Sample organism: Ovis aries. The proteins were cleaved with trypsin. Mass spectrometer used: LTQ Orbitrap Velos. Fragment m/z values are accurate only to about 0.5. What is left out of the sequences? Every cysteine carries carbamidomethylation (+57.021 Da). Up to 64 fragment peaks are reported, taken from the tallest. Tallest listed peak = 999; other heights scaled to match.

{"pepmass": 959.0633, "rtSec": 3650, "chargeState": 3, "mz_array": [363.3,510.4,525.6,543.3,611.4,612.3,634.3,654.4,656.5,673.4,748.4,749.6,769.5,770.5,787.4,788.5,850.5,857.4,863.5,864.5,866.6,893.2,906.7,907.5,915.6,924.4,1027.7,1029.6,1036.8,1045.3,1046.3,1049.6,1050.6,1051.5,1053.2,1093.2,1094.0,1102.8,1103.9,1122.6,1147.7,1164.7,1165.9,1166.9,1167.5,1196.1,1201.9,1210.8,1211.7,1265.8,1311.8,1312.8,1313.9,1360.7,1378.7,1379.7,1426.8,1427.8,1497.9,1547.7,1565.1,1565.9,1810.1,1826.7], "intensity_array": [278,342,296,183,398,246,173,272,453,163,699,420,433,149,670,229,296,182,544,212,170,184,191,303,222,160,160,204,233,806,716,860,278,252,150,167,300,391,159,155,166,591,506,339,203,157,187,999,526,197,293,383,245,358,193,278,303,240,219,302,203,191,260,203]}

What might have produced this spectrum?
EVVKSEDGSDCGDADFDWDHTFSTR
Reliability: 99%

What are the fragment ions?
363.3 -> y3, 510.4 -> y4, 543.3 -> b5, 611.4 -> y5, 654.4 -> b6-H2O, 656.5 -> y10 2+, 748.4 -> y6, 769.5 -> b7-H2O, 770.5 -> b7-H2O iso1, 787.4 -> b7, 788.5 -> b7 iso1, 850.5 -> y22 3+, 863.5 -> y7, 864.5 -> y7 iso1, 915.6 -> y15 2+, 1029.6 -> b10-NH3, 1045.3 -> y18 2+, 1049.6 -> y8, 1050.6 -> y8 iso1, 1102.8 -> y19 2+, 1147.7 -> y9-NH3, 1164.7 -> y9, 1165.9 -> y9 iso1, 1210.8 -> y21 2+, 1265.8 -> y22-H2O 2+, 1311.8 -> y10, 1378.7 -> b13, 1426.8 -> y11, 1427.8 -> y11 iso1, 1497.9 -> y12, 1826.7 -> b17